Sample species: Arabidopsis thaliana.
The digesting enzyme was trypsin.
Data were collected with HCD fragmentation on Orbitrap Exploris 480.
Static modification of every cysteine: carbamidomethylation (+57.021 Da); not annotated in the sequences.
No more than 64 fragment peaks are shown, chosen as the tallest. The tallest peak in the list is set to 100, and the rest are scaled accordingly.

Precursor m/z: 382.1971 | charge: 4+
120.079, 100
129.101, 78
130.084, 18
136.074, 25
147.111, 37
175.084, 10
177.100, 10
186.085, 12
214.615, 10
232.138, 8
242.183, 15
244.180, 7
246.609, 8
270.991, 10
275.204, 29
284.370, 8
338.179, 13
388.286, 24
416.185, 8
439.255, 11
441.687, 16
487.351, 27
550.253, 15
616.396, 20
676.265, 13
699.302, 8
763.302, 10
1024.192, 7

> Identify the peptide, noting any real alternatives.
SM[Oxidation]REEGGFEVIKK - 0.99

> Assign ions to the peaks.
147.11 [y1], 275.20 [y2], 388.29 [y3], 487.35 [y4], 244.18 [y4^2+], 616.40 [y5], 439.26 [y8^2+], 129.10 [y1-18], 130.08 [y1-17], 242.18 [int. IK], 120.08 [imm F]

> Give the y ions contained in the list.
y1, y2, y3, y4, y5 and y8.

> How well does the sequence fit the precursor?
m/z calculated: 382.1974. Resulting error: -0.9 ppm.